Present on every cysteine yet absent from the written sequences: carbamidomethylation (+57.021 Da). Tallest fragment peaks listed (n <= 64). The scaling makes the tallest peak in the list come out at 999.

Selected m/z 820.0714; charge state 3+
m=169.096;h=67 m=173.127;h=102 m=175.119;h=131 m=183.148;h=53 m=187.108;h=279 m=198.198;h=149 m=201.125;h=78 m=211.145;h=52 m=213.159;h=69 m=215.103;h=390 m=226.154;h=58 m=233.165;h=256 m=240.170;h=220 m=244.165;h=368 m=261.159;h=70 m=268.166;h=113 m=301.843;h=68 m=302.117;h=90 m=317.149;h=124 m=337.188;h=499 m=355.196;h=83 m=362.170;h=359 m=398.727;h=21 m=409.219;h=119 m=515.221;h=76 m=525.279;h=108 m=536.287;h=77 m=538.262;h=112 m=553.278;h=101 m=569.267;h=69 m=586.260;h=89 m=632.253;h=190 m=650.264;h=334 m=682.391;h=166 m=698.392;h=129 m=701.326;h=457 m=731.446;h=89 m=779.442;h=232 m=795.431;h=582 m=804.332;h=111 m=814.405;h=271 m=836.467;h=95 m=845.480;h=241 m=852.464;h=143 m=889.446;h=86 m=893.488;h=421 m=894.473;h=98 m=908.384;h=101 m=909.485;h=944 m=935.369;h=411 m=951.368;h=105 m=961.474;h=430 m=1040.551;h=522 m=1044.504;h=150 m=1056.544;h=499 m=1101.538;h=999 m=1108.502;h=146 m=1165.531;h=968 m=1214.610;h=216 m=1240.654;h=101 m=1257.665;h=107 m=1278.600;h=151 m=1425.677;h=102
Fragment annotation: 226.154 is y2-H2O, 244.165 is y2, 268.166 is internal-GLP, 302.117 is internal-PGM(+15.99), 355.196 is internal-PGIS, 536.287 is internal-PPPML, 586.260 is b7-CH4SO, 632.253 is b7-H2O, 650.264 is b7, 682.391 is y6, 779.442 is y7, 804.332 is b9, 836.467 is y8, 893.488 is y9, 951.368 is b10, 1040.551 is y10, 1240.654 is y12
Interpretation: MSGGM(+15.99)GLPGM(+15.99)PGISLFGGPPPMLPK
Certainty: very weak, 35%
Other candidates: M(+15.99)SGGMGLPGM(+15.99)PGISLFGGPPPMLPK (very weak, 20%); MSGGM(+15.99)GLPGMPGISLFGGPPPM(+15.99)LPK (very weak, 20%); M(+15.99)SGGMGLPGMPGISLFGGPPPM(+15.99)LPK (very weak, 15%)
Protein: SH3 domain-containing protein (SMACR_07376, A0A8S8ZRZ9); Protein positions: 456-480

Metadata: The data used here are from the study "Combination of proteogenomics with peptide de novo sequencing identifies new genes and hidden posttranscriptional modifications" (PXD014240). Sample origin: Sordaria macrospora. Conditions of this sample: strain: R19027 (wild type); genotype: wild type; genome: PRJNA391581; material: mycelium; time: 7 days; medium: BMM liquid medium; method: trypsin digestion, pH 8. The proteins had been digested by trypsin.